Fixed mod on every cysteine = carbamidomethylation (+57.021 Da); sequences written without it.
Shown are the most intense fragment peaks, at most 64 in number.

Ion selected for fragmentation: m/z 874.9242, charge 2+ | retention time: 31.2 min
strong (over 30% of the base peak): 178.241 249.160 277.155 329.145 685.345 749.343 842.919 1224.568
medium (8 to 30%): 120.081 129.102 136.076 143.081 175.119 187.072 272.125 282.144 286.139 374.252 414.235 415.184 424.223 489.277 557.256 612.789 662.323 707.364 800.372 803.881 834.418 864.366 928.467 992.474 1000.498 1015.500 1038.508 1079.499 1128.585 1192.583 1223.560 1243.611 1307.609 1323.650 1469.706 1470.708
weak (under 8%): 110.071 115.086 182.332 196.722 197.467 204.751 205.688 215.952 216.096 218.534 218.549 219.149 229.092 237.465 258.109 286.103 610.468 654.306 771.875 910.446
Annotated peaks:
a2 115.086
b2 143.081
y1 175.119
int(AEG) 258.109
b3 272.125
int(GID) 286.139
b4 329.145
int(EGID) 415.184
b5-H2O 424.223
b6 557.256
y11^2 654.306
y6-CH4SO 685.345
y6 749.343
y7-CH4SO 800.372
y14^2 803.881
p-CH4SO^2 842.919
y7 864.366
y8-CH4SO 928.467
y8 992.474
b10 1000.498
y9-CH4SO 1015.500
y9 1079.499
y10-CH4SO 1128.585
y10 1192.583
y11-CH4SO 1243.611
y11 1307.609
Peptide: AAEGIDLSKDPMAM[Oxidation]QR - uncertain; or AAEGIDLSKDPM[Oxidation]AMQR - outside chance
Too few site-determining ions to place the modification firmly.
Observed mass: 1747.834 Da

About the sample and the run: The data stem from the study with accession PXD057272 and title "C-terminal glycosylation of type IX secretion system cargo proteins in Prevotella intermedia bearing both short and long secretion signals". The sample under study is from Prevotella intermedia ATCC 25611 = DSM 20706. Conditions of this sample: strain: ATCC 25611; medium: brain-heart infusion and tryptic soy broth with hemin, vitamin K and cysteine; time: 24 h growth. Protease for the digest: trypsin. What were the spectra measured on? Orbitrap Fusion Lumos.